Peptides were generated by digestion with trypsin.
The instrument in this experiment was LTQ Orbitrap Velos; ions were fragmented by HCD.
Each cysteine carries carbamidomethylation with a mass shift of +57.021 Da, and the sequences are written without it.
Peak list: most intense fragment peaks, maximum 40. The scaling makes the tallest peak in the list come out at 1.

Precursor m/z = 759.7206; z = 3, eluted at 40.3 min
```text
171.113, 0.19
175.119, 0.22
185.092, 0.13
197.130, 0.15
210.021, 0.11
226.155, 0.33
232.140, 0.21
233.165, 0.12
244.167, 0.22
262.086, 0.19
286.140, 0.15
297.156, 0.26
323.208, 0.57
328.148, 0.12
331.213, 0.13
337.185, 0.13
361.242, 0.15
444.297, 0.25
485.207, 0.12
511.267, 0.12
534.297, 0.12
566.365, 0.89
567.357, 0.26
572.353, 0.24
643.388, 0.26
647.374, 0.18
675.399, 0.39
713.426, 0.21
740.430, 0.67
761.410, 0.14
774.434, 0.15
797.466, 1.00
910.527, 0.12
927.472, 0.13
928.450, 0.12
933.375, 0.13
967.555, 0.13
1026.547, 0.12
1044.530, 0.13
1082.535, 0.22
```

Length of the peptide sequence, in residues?
Peptide length = 22 residues.

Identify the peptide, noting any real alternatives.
{"LGAESQFSDFLDGLGPAQIVGR": 0.99}

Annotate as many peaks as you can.
y1+ 175.119 | y2+ 232.140 | y3+ 331.213 | y4+ 444.297 | y5+ 572.353 | y6+ 643.388 | y7+ 740.430 | y8+ 797.466 | y10+ 967.555 | y21++ 1082.535 | b2+ 171.113 | internal LDG 286.140 | internal PAQ 297.156

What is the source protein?
Regulating synaptic membrane exocytosis protein 3 (Rims3, Q80U57), residues 127 to 148.

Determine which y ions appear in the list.
y1, y2, y3, y4, y5, y6, y7, y8, y10 and y21.